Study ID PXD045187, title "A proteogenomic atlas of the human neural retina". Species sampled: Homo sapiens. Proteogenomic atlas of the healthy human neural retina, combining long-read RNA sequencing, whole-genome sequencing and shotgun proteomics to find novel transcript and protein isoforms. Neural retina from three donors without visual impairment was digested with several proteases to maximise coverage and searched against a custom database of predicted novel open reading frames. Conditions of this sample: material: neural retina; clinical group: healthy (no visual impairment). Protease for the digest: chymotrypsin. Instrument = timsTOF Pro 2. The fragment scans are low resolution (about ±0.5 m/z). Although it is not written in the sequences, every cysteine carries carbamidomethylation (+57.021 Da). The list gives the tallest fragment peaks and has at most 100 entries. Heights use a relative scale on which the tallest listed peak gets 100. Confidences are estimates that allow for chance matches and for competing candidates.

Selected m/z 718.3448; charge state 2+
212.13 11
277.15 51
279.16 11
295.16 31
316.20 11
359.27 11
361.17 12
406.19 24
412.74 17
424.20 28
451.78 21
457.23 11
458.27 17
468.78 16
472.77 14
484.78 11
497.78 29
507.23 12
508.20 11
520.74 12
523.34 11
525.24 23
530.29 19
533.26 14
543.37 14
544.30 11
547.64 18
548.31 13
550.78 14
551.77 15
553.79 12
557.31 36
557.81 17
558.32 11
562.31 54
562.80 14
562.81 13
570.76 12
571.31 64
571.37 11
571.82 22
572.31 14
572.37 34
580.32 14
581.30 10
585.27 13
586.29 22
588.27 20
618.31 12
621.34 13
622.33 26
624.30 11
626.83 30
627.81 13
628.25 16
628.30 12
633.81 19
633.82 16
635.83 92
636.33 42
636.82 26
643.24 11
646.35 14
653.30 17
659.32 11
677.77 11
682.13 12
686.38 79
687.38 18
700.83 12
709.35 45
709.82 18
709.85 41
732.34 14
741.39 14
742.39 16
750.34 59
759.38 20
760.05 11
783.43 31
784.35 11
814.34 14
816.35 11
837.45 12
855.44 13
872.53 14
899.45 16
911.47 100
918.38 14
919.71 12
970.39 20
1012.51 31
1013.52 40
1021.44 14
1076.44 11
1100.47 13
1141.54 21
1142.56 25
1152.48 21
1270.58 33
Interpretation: GIIMRDPQTEEF, probability 0.99
PTMs: none
Formula: C62H98N16O21S
Explained intensity: 39%
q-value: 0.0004
Organism: Homo sapiens
Measured neutral mass: 1434.675 Da
Order taken from the database: G1-I3
Peak identities:
- 295.16: y2 +EF
- 424.20: y3 +E
- 525.24: y4 +T
- 653.30: y5 +Q
- 750.34: y6 +P
- 1021.44: y8 +RD
- 1152.48: y9 +M
- 571.31: b5
- 686.38: b6 +D
- 783.43: b7 +P
- 911.47: b8 +Q
- 1012.51: b9 +T
- 1141.54: b10 +E
- 1270.58: b11 +E
- 635.83: b11²⁺
- 277.15: y2-H2O
- 406.19: y3-H2O
- 732.34: y6-H2O
- 543.37: a5
- 709.35: precursor-H2O²⁺
- 687.38: b6 M+1
- 784.35: b7 M+1